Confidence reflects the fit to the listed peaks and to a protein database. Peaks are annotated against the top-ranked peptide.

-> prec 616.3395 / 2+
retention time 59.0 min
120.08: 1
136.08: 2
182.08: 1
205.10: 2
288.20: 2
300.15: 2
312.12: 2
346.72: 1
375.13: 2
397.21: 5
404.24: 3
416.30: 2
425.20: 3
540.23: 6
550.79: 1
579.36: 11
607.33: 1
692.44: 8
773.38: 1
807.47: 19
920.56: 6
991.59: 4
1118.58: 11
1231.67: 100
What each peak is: 1231.67 (p) | 807.47 (y_6) | 579.36 (y_4) | 692.44 (y_5) | 920.56 (y_7) | 540.23 (b_5) | 397.21 (a_4) | 991.59 (y_8) | 404.24 (y_6²⁺) | 425.20 (b_4) | 136.08 (imm Y) | 416.30 (y_3) | 312.12 (b_3) | 288.20 (y_2) | 300.15 (internal-AID) | 550.79 (b_9²⁺) | 346.72 (y_5²⁺) | 607.33 (p-H2O²⁺)
Proposed sequence: (-17.03)-QEAIDIYKRI - secure, 99%
Modifications: cyclisation to pyroglutamate on the N-terminus; Elemental formula: C56H90N14O17; Error: +2.9 ppm; Matched intensity: 90%; Backbone bonds with an ion: 8 of 9; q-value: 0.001; Protein match: Intraflagellar transport protein 56 (IFT56, A0AVF1); Taxon: Homo sapiens; Stretches of unproven order: Q1-E2

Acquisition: Biological source: Homo sapiens. The study asks whether proteasome-catalyzed peptide cis-splicing generates HLA class I-bound HIV-1 epitopes on infected cells. HLA-I peptides were immunoprecipitated from HIV-1-infected and uninfected human cell lines (C8166 T cells and CD4.221 single HLA allele transfectants) and sequenced de novo by LC-MS/MS to find spliced viral peptides. Sample details: strain: C8166; material: T cell line cells; treatment: HIV-1 IIIB infection; extract: HLA class I-bound peptides (W6/32 immunoprecipitation). No protease step here; the peptides were measured undigested. Acquisition was done on Orbitrap Fusion Lumos.